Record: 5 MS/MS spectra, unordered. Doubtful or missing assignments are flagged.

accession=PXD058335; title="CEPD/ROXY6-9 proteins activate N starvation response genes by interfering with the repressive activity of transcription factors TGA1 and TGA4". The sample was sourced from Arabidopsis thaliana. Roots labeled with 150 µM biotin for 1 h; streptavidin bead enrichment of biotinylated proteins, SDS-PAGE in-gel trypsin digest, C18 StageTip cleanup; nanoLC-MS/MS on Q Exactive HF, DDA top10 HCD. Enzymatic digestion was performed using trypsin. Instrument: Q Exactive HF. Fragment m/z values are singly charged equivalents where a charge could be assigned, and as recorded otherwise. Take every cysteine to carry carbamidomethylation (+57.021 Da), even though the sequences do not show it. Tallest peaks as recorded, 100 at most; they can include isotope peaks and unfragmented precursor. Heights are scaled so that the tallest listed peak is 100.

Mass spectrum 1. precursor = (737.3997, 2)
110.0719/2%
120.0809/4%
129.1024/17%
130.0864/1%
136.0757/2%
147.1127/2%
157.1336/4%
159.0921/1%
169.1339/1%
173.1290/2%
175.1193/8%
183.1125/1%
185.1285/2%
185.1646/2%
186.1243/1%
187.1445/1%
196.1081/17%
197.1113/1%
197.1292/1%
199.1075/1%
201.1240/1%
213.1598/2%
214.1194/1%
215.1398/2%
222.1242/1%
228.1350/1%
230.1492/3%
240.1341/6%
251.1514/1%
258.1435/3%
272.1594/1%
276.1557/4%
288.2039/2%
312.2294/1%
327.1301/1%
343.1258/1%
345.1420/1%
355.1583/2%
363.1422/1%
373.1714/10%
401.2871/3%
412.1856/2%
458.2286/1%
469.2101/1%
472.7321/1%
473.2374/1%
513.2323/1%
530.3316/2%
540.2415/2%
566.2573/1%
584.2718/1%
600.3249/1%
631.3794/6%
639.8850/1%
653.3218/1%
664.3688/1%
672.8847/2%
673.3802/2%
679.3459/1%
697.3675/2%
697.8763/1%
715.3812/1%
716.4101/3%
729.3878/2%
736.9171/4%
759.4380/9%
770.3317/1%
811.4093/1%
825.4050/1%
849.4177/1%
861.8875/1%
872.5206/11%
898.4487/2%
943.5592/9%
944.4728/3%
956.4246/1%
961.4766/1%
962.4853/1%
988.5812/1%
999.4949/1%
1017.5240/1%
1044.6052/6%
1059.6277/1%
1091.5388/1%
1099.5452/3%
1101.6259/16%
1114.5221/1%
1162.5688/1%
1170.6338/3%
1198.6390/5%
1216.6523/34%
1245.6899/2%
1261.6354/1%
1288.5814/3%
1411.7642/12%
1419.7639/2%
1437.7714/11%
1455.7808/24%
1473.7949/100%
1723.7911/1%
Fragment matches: -
Shortlist: not identified

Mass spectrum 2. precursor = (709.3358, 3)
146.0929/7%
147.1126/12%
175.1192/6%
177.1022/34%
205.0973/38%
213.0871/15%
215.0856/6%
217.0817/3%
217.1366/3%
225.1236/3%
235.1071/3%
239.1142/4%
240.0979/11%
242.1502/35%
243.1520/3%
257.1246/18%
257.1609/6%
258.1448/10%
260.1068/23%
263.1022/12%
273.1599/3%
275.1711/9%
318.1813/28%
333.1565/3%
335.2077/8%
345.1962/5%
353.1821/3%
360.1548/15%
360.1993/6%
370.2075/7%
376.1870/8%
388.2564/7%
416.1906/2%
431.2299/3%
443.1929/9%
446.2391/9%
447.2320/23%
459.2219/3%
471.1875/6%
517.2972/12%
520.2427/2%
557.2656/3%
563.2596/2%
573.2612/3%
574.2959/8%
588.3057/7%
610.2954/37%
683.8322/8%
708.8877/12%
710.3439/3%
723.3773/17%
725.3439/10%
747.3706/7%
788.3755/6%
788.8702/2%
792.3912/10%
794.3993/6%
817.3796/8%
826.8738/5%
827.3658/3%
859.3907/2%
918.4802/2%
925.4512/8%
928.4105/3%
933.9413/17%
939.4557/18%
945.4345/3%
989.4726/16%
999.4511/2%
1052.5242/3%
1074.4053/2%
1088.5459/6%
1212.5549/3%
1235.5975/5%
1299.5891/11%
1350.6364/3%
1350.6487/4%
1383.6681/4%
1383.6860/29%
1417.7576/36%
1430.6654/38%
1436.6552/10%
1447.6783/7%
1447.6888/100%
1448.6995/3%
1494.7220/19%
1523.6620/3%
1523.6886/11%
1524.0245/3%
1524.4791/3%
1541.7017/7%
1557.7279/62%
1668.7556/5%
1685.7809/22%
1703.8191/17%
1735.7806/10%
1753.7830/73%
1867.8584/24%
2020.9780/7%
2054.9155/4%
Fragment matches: -
Shortlist: unidentified

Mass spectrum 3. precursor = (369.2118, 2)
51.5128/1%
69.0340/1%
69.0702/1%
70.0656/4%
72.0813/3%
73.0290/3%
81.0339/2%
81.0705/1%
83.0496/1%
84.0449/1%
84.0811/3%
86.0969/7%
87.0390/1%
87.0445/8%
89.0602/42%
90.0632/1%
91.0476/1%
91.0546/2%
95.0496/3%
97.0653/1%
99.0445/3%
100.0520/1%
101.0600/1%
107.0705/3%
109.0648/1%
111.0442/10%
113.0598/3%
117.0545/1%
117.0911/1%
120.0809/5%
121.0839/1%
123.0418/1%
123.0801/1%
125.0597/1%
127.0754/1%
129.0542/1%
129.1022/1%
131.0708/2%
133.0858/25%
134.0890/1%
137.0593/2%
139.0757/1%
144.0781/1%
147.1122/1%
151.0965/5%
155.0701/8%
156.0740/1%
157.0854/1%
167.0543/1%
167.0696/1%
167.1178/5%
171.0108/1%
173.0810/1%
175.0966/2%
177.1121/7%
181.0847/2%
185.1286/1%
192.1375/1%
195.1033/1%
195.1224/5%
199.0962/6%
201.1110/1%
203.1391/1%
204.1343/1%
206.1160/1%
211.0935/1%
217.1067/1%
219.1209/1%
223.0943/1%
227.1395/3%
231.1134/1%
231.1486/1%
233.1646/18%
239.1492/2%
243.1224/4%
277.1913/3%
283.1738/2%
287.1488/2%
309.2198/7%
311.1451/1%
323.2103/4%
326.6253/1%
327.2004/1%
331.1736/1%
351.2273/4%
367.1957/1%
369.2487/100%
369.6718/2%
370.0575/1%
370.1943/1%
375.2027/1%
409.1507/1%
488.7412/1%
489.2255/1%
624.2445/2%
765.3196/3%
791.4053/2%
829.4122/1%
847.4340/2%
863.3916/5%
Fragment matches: -
Shortlist: no peptide assigned

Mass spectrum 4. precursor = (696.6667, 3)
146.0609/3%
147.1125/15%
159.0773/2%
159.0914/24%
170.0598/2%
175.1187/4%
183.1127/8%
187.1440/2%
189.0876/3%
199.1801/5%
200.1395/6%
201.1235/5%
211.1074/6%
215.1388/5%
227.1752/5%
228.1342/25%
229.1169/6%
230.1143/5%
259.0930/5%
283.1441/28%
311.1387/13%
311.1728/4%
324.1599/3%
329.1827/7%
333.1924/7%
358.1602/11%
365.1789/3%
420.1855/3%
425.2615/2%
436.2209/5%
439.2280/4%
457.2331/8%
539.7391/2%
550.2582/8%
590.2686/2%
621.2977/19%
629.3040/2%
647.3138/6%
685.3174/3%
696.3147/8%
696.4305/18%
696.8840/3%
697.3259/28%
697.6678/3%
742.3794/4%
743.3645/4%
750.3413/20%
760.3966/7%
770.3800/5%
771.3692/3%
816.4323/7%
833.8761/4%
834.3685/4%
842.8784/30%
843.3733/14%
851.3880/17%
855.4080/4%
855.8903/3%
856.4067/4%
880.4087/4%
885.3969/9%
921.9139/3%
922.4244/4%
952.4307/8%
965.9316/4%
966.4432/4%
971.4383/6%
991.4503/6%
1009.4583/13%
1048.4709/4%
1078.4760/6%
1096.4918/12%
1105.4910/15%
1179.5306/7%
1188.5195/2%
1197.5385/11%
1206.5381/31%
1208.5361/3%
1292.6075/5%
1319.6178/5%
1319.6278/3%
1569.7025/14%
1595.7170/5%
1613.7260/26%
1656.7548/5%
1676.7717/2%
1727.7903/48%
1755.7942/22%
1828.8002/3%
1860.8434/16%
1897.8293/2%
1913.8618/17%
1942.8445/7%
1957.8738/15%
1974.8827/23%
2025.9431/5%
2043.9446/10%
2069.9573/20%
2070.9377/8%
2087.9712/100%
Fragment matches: -
Shortlist: no peptide assigned

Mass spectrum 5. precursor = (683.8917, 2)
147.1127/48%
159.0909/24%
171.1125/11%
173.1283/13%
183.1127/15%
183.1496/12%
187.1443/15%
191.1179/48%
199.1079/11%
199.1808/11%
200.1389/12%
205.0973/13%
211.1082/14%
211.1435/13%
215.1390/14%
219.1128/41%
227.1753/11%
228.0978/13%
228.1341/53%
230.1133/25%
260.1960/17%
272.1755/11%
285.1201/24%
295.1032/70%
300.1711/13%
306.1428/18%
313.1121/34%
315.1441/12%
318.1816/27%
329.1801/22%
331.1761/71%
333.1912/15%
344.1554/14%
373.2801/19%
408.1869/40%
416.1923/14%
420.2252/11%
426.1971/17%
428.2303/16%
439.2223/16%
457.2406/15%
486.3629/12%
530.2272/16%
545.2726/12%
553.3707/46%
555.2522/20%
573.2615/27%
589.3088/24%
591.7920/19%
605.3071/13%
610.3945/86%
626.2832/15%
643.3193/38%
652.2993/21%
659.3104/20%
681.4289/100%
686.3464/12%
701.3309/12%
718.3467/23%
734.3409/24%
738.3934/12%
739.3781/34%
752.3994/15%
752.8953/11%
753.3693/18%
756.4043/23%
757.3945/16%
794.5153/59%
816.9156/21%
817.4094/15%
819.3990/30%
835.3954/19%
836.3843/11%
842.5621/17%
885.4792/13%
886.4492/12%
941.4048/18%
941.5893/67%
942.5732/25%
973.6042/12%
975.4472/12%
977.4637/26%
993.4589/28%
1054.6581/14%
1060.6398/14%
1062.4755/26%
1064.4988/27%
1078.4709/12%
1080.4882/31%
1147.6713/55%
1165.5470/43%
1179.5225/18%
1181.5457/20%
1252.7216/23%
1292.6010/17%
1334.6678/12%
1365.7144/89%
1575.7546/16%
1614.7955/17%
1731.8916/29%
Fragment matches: -
Shortlist: no reliable match